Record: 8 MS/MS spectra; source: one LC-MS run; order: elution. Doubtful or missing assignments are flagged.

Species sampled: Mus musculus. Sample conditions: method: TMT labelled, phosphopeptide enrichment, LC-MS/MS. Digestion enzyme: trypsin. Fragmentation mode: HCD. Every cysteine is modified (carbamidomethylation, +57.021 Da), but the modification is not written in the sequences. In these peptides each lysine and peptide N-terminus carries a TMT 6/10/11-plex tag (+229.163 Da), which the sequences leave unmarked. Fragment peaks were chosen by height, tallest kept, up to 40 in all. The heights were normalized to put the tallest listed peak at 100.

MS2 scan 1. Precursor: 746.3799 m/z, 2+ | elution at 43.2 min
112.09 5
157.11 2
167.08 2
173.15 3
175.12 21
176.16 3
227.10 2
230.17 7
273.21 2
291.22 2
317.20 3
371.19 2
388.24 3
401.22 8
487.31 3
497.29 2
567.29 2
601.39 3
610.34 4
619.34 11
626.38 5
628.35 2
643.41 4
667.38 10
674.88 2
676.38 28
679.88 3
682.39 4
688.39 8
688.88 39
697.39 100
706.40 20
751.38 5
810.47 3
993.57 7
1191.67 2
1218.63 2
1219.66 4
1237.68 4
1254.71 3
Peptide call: SAVRPSPS(+79.97)PER
P(correct): 0.95
Formula: C57[13C]4H104N18[15N]O22P | Error: +0.5 ppm | Cleavages seen: 6 of 10 | Organism: Mus musculus | Stretches of unproven order: P5-S8, P9-E10
Peak identities: 112.09 [imm. R-NH3], 157.11 [y1-H2O], 175.12 [y1], 227.10 [PE internal], 230.17 [intact tag], 317.20 [b1], 388.24 [b2], 401.22 [y3], 487.31 [b3], 497.29 [b8-H3PO4^2], 567.29 [y5-H3PO4], 610.34 [b10-H3PO4^2], 626.38 [b4-NH3], 643.41 [b4], 697.39 [parent-H3PO4^2], 751.38 [y7-H3PO4], 810.47 [b6-NH3], 993.57 [b8-H3PO4], 1219.66 [b10-H3PO4]

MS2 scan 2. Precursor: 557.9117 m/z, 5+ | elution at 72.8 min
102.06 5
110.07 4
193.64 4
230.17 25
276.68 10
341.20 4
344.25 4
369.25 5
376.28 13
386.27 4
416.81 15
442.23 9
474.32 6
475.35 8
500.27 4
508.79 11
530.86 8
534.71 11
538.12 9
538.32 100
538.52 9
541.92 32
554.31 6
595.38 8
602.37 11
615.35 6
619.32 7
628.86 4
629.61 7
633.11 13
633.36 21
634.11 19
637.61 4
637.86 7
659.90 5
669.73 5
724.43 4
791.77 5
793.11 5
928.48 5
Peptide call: RPS(+79.97)ESDKEEELDKVK
P(correct): 0.95
Alternative assignments: RPSES(+79.97)DKEEELDKVK (0.05)
Same sequence; the site is what is uncertain.
Formula: C106[13C]16H206N25[15N]4O41P | Error: +5.0 ppm | Cleavages seen: 11 of 14 | Organism: Mus musculus | Stretches of unproven order: P2-E4, S5-D6
Peak identities, assuming the first: 102.06 [imm. E], 193.64 [b1^2], 230.17 [intact tag], 276.68 [b3-H3PO4^2], 341.20 [b4-H3PO4^2], 376.28 [y1], 386.27 [b1], 416.81 [y3^2], 442.23 [b6-H3PO4^2], 474.32 [y4^2], 475.35 [y2], 530.86 [y5^2], 538.32 [parent-H3PO4^5], 538.52 [parent-H3PO4^5 13C], 554.31 [parent-H2O^5], 595.38 [y6^2], 602.37 [y9^3], 659.90 [y7^2], 669.73 [y11^3], 724.43 [y8^2], 928.48 [b12-H3PO4^2]

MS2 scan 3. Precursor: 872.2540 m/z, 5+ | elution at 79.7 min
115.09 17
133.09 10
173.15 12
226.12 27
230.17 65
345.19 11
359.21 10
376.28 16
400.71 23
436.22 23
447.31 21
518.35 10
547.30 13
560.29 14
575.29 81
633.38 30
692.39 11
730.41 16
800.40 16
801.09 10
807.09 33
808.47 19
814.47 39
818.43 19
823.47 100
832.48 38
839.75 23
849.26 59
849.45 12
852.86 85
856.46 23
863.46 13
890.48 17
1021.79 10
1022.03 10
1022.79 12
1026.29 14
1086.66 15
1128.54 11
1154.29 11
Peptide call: ESEPQAAADATEVKES(+79.97)TEEKPKDAADGEAK
P(correct): 0.35
Alternative assignments: ESEPQAAADAT(+79.97)EVKESTEEKPKDAADGEAK (0.30); ESEPQAAADATEVKEST(+79.97)EEKPKDAADGEAK (0.20)
Same sequence; the site is what is uncertain.
Organism: Mus musculus
Peak identities, assuming the first: 230.17 [intact tag], 359.21 [b1], 376.28 [y1], 447.31 [y2], 547.30 [a3], 575.29 [b3], 633.38 [y4], 692.39 [y13^3], 730.41 [y10^2], 800.40 [b5], 890.48 [y7], 1128.54 [b9]

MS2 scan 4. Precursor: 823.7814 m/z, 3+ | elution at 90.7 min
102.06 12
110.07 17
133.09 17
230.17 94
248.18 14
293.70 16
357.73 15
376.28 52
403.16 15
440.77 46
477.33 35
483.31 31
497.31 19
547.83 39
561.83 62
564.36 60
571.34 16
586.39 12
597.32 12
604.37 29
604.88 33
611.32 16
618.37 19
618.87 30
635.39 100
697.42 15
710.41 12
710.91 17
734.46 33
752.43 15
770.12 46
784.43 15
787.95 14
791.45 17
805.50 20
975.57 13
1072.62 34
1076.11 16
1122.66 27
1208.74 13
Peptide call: LSRQPS(+79.97)IELPSM(+15.99)AVASTK
P(correct): 0.99
Formula: C98[13C]8H184N25[15N]2O35PS | Error: +4.4 ppm | Cleavages seen: 8 of 17 | Organism: Mus musculus | Stretches of unproven order: L1-R3, P5-M12
Peak identities: 102.06 [imm. E], 230.17 [intact tag], 293.70 [b3^2], 357.73 [b4^2], 376.28 [y1], 403.16 [PSM(+15.99)A internal], 440.77 [b6-H3PO4^2], 477.33 [y2], 497.31 [b7-H3PO4^2], 561.83 [b8-H3PO4^2], 564.36 [y3], 586.39 [b3], 618.37 [y4-NH3], 635.39 [y4], 697.42 [b4-NH3], 710.41 [b11-H3PO4^2], 710.91 [b11-H3PO4^2 13C], 734.46 [y5], 805.50 [y6], 975.57 [y8-CH4SO], 1072.62 [y9-CH4SO], 1122.66 [b8-H3PO4]

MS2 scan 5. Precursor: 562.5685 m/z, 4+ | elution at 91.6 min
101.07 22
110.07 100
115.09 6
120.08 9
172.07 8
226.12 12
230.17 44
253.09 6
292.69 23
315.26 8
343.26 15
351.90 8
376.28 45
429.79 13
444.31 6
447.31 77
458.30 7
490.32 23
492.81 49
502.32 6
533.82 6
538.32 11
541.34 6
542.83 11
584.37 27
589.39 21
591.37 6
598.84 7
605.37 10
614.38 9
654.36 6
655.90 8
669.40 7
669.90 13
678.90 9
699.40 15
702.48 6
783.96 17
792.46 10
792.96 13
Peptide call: LFVIRGS(+79.97)PQQIDHAK
P(correct): 0.99
Formula: C93[13C]8H166N25[15N]2O28P | Error: +4.7 ppm | Cleavages seen: 11 of 14 | Organism: Mus musculus | Stretches of unproven order: S7-Q9, Q10-I11
Peak identities: 101.07 [imm. Q], 110.07 [imm. H], 120.08 [imm. F], 226.12 [PQ internal], 230.17 [intact tag], 253.09 [DH internal], 292.69 [y3^2], 315.26 [a1], 343.26 [b1], 376.28 [y1], 429.79 [b5^2], 447.31 [y2], 458.30 [b6^2], 490.32 [b2], 492.81 [b7-H3PO4^2], 541.34 [b8-H3PO4^2], 584.37 [y3], 589.39 [b3], 605.37 [b9-H3PO4^2], 654.36 [b9^2], 669.40 [b10-H3PO4^2], 699.40 [y4], 702.48 [b4]

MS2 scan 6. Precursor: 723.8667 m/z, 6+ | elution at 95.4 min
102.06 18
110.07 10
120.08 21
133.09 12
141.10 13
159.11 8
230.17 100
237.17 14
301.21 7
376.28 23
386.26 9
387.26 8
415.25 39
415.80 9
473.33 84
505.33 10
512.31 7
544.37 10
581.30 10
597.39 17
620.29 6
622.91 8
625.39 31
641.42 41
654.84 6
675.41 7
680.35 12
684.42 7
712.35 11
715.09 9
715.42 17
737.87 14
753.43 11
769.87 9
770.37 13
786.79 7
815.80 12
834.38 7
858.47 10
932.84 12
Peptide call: AM(+15.99)GDDKS(+79.97)FDDEESVDGNRPSSAASAFKVPAPK
P(correct): 0.90
Formula: C172[13C]16H298N43[15N]4O65PS | Error: +5.3 ppm | Cleavages seen: 10 of 31 | Organism: Mus musculus | Stretches of unproven order: M2-D4, D5-E11, E12-V14, G16-A25, F26-V28
Peak identities: 102.06 [imm. E], 120.08 [imm. F], 230.17 [intact tag], 237.17 [y2^2], 301.21 [b1], 376.28 [y1], 473.33 [y2], 505.33 [FK internal], 544.37 [y3], 581.30 [b7-H3PO4^2], 620.29 [b4], 622.91 [y7^2], 641.42 [y4], 654.84 [b8-H3PO4^2], 712.35 [b9-H3PO4^2], 715.09 [y17^3], 715.42 [y17^3 13C], 753.43 [y18^3], 769.87 [b10-H3PO4^2], 770.37 [b10-H3PO4^2 13C], 834.38 [b11-H3PO4^2], 858.47 [y21^3]

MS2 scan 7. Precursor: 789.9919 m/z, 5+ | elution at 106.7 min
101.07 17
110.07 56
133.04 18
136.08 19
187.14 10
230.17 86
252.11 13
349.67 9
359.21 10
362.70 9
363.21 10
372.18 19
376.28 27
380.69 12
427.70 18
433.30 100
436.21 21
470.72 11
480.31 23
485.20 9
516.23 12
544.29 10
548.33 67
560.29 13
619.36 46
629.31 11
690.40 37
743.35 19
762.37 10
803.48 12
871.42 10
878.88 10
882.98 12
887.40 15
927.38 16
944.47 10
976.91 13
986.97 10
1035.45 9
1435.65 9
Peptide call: ESNS(+79.97)NQCVYAAHNSVVIDECKVTLAANGK
P(correct): 0.85
Alternative assignments: none of these (0.15)
Formula: C155[13C]12H273N43[15N]3O57PS2 | Error: -3.5 ppm | Cleavages seen: 5 of 28 | Organism: Mus musculus | Stretches of unproven order: S2-N3, S4-V16, I17-N27
Peak identities: 101.07 [imm. Q], 110.07 [imm. H], 133.04 [imm. C(cam)], 136.08 [imm. Y], 230.17 [intact tag], 359.21 [b1], 376.28 [y1], 433.30 [y2], 560.29 [b3], 629.31 [b4-H3PO4], 743.35 [b5-H3PO4], 762.37 [DECK internal], 871.42 [b6-H3PO4], 887.40 [b14-H3PO4^2], 927.38 [b14-H2O^2], 976.91 [b15-H2O^2], 1035.45 [b16^2], 1435.65 [b11-H3PO4]

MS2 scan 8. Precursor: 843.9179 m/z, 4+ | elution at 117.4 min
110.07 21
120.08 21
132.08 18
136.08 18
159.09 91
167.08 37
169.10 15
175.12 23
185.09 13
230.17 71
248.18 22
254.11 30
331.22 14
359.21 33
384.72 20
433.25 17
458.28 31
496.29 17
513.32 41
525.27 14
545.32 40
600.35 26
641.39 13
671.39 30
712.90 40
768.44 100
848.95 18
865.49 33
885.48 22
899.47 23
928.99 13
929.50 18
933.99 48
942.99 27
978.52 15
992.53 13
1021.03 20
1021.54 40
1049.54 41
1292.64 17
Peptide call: EVSPYFKNSAGGTSVGWDS(+79.97)PPASPLQR
P(correct): 0.90
Formula: C142[13C]8H229N36[15N]2O48P | Error: -5.0 ppm | Cleavages seen: 9 of 26 | Organism: Mus musculus | Stretches of unproven order: P4-S19, P24-Q26
Peak identities: 120.08 [imm. F], 136.08 [imm. Y], 159.09 [imm. W], 167.08 [SP-H2O internal], 169.10 [PA internal], 175.12 [y1], 185.09 [SP internal], 230.17 [intact tag], 331.22 [a1], 359.21 [b1], 384.72 [y7^2], 433.25 [y8^2], 458.28 [b2], 496.29 [y4-NH3], 513.32 [y4], 525.27 [y10-H3PO4^2], 545.32 [b3], 600.35 [y5], 671.39 [y6], 768.44 [y7], 865.49 [y8], 933.99 [b14-NH3^2], 1049.54 [y10-H3PO4], 1292.64 [y12-H3PO4]